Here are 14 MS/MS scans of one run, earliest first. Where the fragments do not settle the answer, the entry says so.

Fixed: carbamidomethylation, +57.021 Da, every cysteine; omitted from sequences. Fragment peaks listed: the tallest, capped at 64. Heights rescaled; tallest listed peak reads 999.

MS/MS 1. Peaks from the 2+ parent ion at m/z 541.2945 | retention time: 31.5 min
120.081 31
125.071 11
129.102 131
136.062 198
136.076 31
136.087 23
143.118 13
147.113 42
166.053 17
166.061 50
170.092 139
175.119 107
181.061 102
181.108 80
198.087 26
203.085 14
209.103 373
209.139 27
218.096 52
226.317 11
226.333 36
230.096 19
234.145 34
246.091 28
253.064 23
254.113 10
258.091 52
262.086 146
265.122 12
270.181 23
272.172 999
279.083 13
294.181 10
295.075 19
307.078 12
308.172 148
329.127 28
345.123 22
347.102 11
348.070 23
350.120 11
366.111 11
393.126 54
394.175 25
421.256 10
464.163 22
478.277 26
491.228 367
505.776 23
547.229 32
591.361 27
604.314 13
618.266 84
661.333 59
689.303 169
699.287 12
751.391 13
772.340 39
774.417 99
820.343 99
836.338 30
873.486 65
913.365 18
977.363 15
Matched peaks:
ion	m/z
y1	147.113
y2	234.145
y3	394.175
y4	491.228
y5	604.314
y6	661.333
y7	774.417
y8	873.486
y9(2+)	505.776
b2	209.103
b3	308.172
b4	421.256
b5	478.277
b6	591.361
y1-H2O	129.102
a2	181.108
int(VIG)	270.181
int(PCS)	345.123
Match: AHVIGIPCSK, confident
Formula: C47H80N14O13S; Intensity explained: 35%; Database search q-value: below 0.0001
Further peaks fit a co-eluting peptide: NM(ox)MAACDPR, charge 2, m/z 541.21; its peaks: y1 175.119, b2 262.086, y2 272.172, b3 393.126, b4 464.163, y4 547.229, y5 618.266, y6 689.303, y7 820.343

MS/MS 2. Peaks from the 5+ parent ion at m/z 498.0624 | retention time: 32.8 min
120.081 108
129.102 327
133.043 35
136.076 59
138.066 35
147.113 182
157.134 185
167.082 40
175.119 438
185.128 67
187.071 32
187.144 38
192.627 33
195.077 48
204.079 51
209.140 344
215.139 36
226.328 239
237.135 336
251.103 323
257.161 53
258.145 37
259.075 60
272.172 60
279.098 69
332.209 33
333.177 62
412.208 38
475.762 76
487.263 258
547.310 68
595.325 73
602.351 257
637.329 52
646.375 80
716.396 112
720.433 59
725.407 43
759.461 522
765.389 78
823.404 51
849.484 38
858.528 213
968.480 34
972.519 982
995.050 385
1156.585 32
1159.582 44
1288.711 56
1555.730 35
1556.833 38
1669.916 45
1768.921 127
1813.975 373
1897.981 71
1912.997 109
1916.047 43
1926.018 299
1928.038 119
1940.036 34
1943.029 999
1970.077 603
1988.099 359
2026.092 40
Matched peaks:
ion	m/z
y1	147.113
y7	823.404
y7(2+)	412.208
y10	1156.585
y14	1556.833
y15	1669.916
y18	1912.997
y19	2026.092
b2	185.128
y1-H2O	129.102
b19-CH4SO	1926.018
a2	157.134
Match: AIEM(ox)LGGELGSKKPVHPNDHVNK, fairly confident
Formula: C107H176N32O34S; Intensity explained: 14%; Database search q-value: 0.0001
Further peaks fit a co-eluting peptide: HVLVTLGEK, charge 2, m/z 498.30; its peaks: b2 237.135, y3 333.177, y5 547.310, y6 646.375, y7 759.461, b8 849.484, y8 858.528

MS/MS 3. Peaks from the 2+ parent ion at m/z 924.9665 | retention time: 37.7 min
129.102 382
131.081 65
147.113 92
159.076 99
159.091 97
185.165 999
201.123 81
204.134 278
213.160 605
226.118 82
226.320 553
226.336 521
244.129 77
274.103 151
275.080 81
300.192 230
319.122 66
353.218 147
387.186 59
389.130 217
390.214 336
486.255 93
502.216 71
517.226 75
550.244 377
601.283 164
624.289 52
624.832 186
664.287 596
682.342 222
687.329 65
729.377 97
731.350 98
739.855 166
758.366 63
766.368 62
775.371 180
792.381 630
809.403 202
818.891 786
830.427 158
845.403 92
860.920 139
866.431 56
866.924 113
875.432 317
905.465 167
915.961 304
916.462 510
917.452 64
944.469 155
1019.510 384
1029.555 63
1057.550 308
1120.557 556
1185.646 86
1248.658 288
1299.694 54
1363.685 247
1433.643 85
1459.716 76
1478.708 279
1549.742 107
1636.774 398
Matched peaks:
ion	m/z
y1	147.113
y2	204.134
y3	390.214
y4	550.244
y5	664.287
y6	792.381
y7	905.465
y8	1019.510
y9	1120.557
y10	1248.658
y10(2+)	624.832
y11	1363.685
y11(2+)	682.342
y12	1478.708
y12(2+)	739.855
y13	1549.742
y13(2+)	775.371
y14	1636.774
y14(2+)	818.891
y15(2+)	875.432
b2	213.160
b3	300.192
b5	486.255
b6	601.283
b7	729.377
b8	830.427
b9	944.469
b10	1057.550
b11	1185.646
b12	1299.694
b13	1459.716
y1-H2O	129.102
y12-NH3(2+)	731.350
y13-H2O(2+)	766.368
y15-H2O(2+)	866.431
y15-NH3(2+)	866.924
b4-H2O	353.218
a2	185.165
a10	1029.555
parent-H2O(2+)	915.961
parent-NH3(2+)	916.462
int(SA-CO)	131.081
int(SA)	159.076
int(LS)	201.123
int(DK)	244.129
int(SAD)	274.103
int(NC)	275.080
int(LSAD)	387.186
int(SADD)	389.130
imm W	159.091
Match: VLSADDKTNIKNCWGK, confident
Formula: C79H129N23O26S; Intensity explained: 85%; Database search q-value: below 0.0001

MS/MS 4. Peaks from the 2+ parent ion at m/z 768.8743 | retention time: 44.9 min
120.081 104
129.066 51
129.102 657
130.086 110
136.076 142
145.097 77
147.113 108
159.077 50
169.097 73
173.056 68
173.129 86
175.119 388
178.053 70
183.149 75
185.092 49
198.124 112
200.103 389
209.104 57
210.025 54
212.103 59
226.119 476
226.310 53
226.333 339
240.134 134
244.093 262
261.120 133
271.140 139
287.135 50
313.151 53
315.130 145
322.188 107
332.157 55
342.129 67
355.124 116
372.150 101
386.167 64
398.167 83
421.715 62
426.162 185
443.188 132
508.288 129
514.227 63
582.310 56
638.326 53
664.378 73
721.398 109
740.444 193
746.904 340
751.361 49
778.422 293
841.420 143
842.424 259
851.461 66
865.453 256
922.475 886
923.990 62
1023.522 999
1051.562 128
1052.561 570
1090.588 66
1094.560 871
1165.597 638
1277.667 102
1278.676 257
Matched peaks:
ion	m/z
y1	175.119
y2	322.188
y4	508.288
y6	664.378
y7	721.398
y8	778.422
y9	865.453
y10	922.475
y11	1023.522
y12	1094.560
y13	1165.597
b2	173.056
b3	244.093
b4	372.150
b5	443.188
b6	514.227
y14-H2O(2+)	638.326
b4-NH3	355.124
b5-NH3	426.162
int(TG)	159.077
int(AQ)	200.103
int(AQA)	271.140
int(DAQ)	315.130
int(DAQA)	386.167
imm F	120.081
Match: GDAQAATGSGGGVSVFR, confident
Formula: C63H101N21O24; Intensity explained: 54%; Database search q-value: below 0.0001

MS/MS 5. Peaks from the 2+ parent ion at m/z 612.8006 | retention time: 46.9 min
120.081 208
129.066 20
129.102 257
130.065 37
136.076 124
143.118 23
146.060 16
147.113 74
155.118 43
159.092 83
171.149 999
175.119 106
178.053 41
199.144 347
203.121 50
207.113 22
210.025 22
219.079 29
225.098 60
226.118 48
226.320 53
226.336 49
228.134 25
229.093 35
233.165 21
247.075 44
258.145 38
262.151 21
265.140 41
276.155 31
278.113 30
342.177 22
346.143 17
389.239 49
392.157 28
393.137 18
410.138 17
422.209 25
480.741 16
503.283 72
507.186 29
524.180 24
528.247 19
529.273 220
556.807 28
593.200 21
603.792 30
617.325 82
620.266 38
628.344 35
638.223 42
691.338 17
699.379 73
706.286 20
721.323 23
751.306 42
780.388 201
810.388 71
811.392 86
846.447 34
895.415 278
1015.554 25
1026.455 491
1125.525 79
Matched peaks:
ion	m/z
y1	147.113
y2	276.155
y3	389.239
y4	503.283
y5	617.325
y6	780.388
y7	895.415
y8	1026.455
y9	1125.525
b2	199.144
y1-H2O	129.102
y2-H2O	258.145
a2	171.149
parent-H2O(2+)	603.792
int(MD-CO)	219.079
int(NL)	228.134
int(NN)	229.093
int(MD)	247.075
int(YN)	278.113
int(NNL)	342.177
int(VMD)	346.143
int(YNN)	392.157
int(DYN)	393.137
int(MDY)	410.138
int(DYNN)	507.186
int(MDYN)	524.180
imm Y	136.076
Match: VVMDYNNLEK, confident
Formula: C53H85N13O18S; Intensity explained: 66%; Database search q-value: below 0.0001
Further peaks fit a co-eluting peptide: DKKHEYWFAVPQER, charge 3, m/z 611.64; its peaks: y1 175.119, y4 529.273, y5 628.344, y6 699.379, y7 846.447

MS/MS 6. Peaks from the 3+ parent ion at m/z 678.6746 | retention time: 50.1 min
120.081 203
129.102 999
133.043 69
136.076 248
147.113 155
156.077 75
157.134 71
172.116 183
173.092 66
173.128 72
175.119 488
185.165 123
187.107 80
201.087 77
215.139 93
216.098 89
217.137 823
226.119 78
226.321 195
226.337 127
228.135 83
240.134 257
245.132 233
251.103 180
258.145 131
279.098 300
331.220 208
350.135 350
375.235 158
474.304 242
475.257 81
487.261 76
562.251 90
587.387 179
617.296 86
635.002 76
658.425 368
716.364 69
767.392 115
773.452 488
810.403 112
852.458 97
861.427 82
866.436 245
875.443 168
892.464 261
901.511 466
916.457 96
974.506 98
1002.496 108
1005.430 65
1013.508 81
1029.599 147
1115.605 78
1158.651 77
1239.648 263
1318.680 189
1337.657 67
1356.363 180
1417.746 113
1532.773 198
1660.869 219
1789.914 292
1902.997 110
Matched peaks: -
Match: no peptide assigned

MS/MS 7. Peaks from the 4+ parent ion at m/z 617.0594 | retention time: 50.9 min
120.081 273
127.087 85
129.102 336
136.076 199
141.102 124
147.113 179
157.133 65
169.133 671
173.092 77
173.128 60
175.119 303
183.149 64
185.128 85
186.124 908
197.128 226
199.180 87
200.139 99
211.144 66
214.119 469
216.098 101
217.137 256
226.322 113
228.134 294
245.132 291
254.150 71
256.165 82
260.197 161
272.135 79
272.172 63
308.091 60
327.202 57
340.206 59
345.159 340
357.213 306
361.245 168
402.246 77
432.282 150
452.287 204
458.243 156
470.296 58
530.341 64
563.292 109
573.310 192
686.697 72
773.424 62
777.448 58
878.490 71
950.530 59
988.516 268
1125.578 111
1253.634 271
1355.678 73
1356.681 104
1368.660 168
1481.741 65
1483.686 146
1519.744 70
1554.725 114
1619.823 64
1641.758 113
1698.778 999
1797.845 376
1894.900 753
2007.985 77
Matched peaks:
ion	m/z
y1	175.119
y3	402.246
y4	530.341
y6	773.424
y8	988.516
y9	1125.578
y9(2+)	563.292
y11	1253.634
y12	1368.660
y13	1483.686
y14	1554.725
y15	1641.758
y16	1698.778
y17	1797.845
y18	1894.900
y19	2007.985
b2	214.119
b3	345.159
b4	458.243
y2-NH3	272.135
a2	186.124
int(PV-CO)	169.133
int(LP-CO)	183.149
int(PV)	197.128
int(LN-CO)	200.139
int(LP)	211.144
int(SQ)	216.098
int(ML-CO)	217.137
int(LN)	228.134
int(ML)	245.132
int(PVG)	254.150
Match: NVMLLPVGSADDGAHSQNEKLNR, confident
Formula: C102H169N33O36S; Intensity explained: 68%; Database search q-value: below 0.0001

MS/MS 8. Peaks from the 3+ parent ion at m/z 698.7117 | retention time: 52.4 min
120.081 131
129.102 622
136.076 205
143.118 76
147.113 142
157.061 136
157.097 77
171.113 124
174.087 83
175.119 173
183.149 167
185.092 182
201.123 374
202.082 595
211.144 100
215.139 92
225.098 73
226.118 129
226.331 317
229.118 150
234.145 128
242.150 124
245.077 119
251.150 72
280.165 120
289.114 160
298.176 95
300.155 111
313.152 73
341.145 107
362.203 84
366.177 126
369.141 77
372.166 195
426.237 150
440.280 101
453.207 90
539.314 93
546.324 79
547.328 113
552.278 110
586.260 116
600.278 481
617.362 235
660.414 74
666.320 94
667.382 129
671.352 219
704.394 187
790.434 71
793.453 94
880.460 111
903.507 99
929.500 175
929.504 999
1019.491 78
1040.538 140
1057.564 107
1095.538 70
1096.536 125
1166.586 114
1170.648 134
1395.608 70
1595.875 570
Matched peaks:
ion	m/z
y1	147.113
y6	617.362
y7	704.394
y9	929.504
y10	1057.564
y11	1170.648
y15	1595.875
y17(2+)	903.507
b2	202.082
b3	289.114
y1-H2O	129.102
y10-NH3	1040.538
b4-NH3	369.141
a2	174.087
int(SPL-H2O)	280.165
int(SPL)	298.176
int(PQS)	313.152
int(PSIQ)	426.237
int(PSIQLQ)	667.382
Match: SNSPLPSIQLQPQSPSASKK, fairly confident
Formula: C90H152N26O31; Intensity explained: 44%; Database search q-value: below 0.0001

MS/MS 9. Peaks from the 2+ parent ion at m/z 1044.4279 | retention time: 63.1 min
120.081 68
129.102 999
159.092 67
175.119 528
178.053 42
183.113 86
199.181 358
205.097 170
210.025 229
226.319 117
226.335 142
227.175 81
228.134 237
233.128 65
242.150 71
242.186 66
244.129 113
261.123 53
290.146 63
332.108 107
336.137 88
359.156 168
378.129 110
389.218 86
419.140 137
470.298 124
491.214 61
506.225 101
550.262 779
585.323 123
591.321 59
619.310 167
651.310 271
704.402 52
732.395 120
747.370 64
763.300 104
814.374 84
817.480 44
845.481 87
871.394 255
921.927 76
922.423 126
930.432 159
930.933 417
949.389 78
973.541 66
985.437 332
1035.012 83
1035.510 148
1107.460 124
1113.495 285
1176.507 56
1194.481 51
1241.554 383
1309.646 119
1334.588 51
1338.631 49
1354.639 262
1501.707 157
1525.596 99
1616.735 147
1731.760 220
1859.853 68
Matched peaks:
ion	m/z
y1	205.097
y2	336.137
b2	228.134
b10	1176.507
b12	1334.588
imm W	159.092
Match: LNPYKNDDTDSASTDDMW, fairly confident
Formula: C87H126N22O36S; Intensity explained: 6%; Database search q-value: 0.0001
Further peaks fit a co-eluting peptide: LIKDDFLQQNGYTPYDR, charge 2, m/z 1043.51; its peaks: y1 175.119, b2 227.175, y2 290.146, b4 470.298, y4 550.262, b5 585.323, y5 651.310, b6 732.395, y6 814.374, b7 845.481, y7 871.394, b8 973.541, y8 985.437, y9 1113.495, y10 1241.554, y11 1354.639, y12 1501.707, y13 1616.735, y14 1731.760, y15 1859.853

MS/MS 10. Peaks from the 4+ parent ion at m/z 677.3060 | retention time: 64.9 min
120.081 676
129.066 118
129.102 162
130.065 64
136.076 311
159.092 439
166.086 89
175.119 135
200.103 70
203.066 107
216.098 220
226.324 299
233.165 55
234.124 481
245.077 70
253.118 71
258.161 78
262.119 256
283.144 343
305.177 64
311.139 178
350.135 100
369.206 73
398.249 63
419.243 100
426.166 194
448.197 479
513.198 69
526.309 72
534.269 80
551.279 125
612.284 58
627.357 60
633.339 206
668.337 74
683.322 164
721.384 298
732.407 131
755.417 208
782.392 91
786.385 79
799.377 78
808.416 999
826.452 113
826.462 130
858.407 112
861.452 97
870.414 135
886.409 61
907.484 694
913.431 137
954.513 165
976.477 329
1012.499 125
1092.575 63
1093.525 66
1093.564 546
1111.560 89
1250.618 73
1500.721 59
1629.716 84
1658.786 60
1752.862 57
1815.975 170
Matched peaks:
ion	m/z
y1	175.119
y5	612.284
y6	683.322
y7	782.392
y8	913.431
y9	1012.499
y10	1111.560
y15	1629.716
y10-H2O	1093.564
imm F	120.081
Match: EKQPDNFFAGGEDCVVMVAHENGR, fairly confident
Formula: C114H172N34O39S2; Intensity explained: 18%; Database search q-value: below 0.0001
Further peaks fit a co-eluting peptide: RLQQTQAQVDEVVDIMR, charge 3, m/z 677.02; its peaks: b3 398.249, y3 419.243, b4 526.309, y4 534.269, b5 627.357, y5 633.339, y6 732.407, b6 755.417, b7 826.452, y7 861.452, b8 954.513, y8 976.477

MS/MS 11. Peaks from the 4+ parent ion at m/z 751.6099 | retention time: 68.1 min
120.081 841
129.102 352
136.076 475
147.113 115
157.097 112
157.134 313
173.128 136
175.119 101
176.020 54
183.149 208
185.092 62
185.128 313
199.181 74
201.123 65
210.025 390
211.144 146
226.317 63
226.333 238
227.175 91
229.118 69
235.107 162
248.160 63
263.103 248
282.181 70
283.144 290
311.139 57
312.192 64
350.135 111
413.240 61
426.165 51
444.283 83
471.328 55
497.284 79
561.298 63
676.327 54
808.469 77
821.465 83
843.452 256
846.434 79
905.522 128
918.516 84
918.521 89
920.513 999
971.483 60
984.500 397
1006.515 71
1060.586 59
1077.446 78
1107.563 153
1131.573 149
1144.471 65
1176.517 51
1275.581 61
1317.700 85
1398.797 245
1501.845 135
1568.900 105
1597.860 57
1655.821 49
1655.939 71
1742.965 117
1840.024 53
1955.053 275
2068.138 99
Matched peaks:
ion	m/z
y1	147.113
y2	248.160
y4	444.283
y9	984.500
y10	1131.573
y14	1597.860
b2	263.103
b3	350.135
y1-H2O	129.102
a2	235.107
imm F	120.081
Match: FDSLDDSPEERDPLQKFPDDVNPVTK, fairly confident
Formula: C131H199N33O48; Intensity explained: 26%; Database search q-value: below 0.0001

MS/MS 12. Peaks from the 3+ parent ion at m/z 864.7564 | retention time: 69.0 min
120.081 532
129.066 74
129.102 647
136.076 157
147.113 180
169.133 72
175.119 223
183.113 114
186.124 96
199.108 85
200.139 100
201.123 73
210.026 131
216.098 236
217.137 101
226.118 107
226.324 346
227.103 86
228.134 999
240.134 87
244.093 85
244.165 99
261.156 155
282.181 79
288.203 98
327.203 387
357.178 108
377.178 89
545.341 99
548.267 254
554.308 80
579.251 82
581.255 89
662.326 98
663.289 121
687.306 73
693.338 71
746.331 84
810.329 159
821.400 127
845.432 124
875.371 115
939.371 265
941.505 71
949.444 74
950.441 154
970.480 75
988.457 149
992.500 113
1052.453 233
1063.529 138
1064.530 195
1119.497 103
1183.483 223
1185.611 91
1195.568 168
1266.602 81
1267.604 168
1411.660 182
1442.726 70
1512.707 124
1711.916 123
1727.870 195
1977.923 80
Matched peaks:
ion	m/z
y1	147.113
y2	261.156
y5	548.267
y6	663.289
y7	810.329
y8	939.371
y9	1052.453
y10	1183.483
b2	228.134
b3	327.203
y1-H2O	129.102
y7-CH4SO	746.331
y8-CH4SO	875.371
y9-CH4SO	988.457
y10-CH4SO	1119.497
a2	200.139
int(VEQ)	357.178
Match: LNVVEQEKIDQLMIEM(ox)DGTENK, fairly confident
Formula: C108H182N28O41S2; Intensity explained: 42%; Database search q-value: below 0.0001

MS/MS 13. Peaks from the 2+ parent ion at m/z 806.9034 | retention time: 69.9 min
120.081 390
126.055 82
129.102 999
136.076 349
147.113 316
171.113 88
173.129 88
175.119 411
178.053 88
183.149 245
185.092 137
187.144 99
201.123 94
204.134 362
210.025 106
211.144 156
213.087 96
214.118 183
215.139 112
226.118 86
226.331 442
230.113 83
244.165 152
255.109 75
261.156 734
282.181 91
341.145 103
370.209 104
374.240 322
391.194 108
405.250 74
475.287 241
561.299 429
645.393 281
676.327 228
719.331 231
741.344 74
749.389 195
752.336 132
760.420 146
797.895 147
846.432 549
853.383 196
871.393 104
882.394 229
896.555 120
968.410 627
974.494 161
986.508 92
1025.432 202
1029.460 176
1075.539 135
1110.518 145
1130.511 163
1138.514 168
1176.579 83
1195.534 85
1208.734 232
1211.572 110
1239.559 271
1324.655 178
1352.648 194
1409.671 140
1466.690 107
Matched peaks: -
Match: unassigned

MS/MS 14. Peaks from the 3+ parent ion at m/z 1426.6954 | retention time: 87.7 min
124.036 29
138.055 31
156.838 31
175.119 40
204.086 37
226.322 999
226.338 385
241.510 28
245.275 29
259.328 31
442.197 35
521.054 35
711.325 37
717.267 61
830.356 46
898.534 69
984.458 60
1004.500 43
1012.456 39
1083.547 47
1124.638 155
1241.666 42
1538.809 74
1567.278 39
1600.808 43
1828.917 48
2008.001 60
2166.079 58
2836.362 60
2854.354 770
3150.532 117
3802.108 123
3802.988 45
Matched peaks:
ion	m/z
y1	175.119
y8	898.534
y10	1124.638
y14	1538.809
y20	2166.079
y20(2+)	1083.547
b6	717.267
b7	830.356
b9-H2O	1012.456
Match: SQQDEEIVTVPQESPTASSVPLQSSDPTSEPEPEAVLTLR, tentative

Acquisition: Organism of origin: Rattus norvegicus. The sample: strain: Brown Norway; material: visual cortex. Digestion enzyme: trypsin. Measured on Orbitrap Exploris 480.